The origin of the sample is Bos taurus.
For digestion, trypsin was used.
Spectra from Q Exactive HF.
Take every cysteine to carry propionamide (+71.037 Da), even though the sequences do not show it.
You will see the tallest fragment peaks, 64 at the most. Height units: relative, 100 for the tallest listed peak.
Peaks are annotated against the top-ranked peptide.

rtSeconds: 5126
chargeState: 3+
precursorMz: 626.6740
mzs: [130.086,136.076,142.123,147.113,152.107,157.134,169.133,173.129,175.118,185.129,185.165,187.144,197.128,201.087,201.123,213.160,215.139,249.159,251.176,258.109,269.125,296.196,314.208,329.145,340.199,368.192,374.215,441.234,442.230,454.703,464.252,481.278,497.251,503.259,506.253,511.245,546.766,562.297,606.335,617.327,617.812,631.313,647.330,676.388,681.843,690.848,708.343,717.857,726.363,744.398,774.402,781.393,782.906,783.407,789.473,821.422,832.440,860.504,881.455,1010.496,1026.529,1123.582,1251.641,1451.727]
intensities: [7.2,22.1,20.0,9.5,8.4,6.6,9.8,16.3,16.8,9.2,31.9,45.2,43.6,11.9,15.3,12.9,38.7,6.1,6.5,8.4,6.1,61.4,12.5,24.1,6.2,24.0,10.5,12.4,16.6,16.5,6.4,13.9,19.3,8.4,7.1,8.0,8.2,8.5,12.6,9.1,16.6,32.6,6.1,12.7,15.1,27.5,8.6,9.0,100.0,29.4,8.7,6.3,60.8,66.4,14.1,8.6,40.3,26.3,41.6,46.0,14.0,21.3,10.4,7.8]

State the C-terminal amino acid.
Residue: arginine (R).

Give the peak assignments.
y1 +R 175.118
y3 +QA 374.215
y4 +E 503.259
y5 +Q 631.313
y6 +L 744.398
y7 +H 881.455
y7²⁺ 441.234
y8 +E 1010.496
y9 +I 1123.582
y9²⁺ 562.297
y10 +Q 1251.641
y11²⁺ +E 690.848
y12 +A 1451.727
y12²⁺ 726.363
y13²⁺ +I 782.906
y14²⁺ +V 832.440
b2 +LT 215.139
b3 +V 314.208
y10-H2O²⁺ 617.327
y10-NH3²⁺ 617.812
y11-H2O²⁺ 681.843
y12-NH3²⁺ 717.857
y13-NH3²⁺ 774.402
b2-H2O 197.128
b3-H2O 296.196
a2 187.144
int IA-CO 157.134
int TV-CO 173.129
int IA 185.129
int VI-CO 185.165
int AE 201.087
int TV 201.123
int VI 213.160
int EQ 258.109
int AEQ 329.145
int IAEQ 442.230
y13²⁺ iso1 783.407

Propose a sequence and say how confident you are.
LTVIAEQIEHLQEQAR (99%)